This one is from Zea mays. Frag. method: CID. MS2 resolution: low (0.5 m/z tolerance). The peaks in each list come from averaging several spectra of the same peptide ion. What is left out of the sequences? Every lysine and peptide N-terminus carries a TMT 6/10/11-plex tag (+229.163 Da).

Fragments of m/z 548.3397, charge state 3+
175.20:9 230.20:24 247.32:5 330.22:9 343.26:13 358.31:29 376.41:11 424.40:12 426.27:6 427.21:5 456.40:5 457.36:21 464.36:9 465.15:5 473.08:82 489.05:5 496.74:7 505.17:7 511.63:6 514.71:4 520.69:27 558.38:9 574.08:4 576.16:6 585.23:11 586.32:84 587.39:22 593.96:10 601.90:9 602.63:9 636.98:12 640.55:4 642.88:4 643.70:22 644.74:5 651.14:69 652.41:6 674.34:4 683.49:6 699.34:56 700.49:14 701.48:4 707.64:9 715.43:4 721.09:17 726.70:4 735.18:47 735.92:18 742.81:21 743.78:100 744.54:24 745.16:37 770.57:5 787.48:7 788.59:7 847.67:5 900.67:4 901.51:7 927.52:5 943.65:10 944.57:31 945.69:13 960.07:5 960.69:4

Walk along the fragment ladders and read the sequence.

The precursor has m/z 548.3397 and charge 3+, which gives a neutral mass of 1641.997 Da.

y series, C-terminal residue first, counted from water plus a proton (19.018):
y1 175.20: +156.18 = R
y3 343.26: +168.06 = a gap consistent with A + P
y4 700.49: +357.23 = K(+229.16)
y5 847.67: +147.18 = F
y6 944.57: +96.90 = P
Interval from the last y ion to the full peptide (MH+): 698.43 = a gap of unknown composition

With a proton (1.007) as the starting point, the b ladder from the N-terminus reads:
b1 358.31: +357.30 = Q with the terminal +229.16
b2 457.36: +99.05 = V
b3 586.32: +128.96 = E
b? 943.65: +357.33 = possibly K(+229.16)

From b 586.32, y 944.57 and the neutral mass: 113.12 = L/I

So far the sequence reads QVELPFK<gap 168.06>R, with masses in place of the unread parts. L stands for leucine or isoleucine, which have the same mass.

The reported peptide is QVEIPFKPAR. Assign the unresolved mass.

PA weighs 168.090, for the gap of 168.06.
Peptide mass: 1641.997 Da (calculated).

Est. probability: 99%
Fragment assignments:
mz,ion
586.32,b3
473.08,y6^2
651.14,b7^2
699.34,b8^2 or b4
735.18,b9^2
944.57,y6
358.31,b1
587.39,b3 13C
643.70,y9^2
457.36,b2
700.49,y4
945.69,y6 13C
343.26,y3
424.40,y5^2
943.65,b6
593.96,y8^2
558.38,a3
175.20,y1
330.22,a1
683.49,y4-NH3
847.67,y5
701.48,y4 13C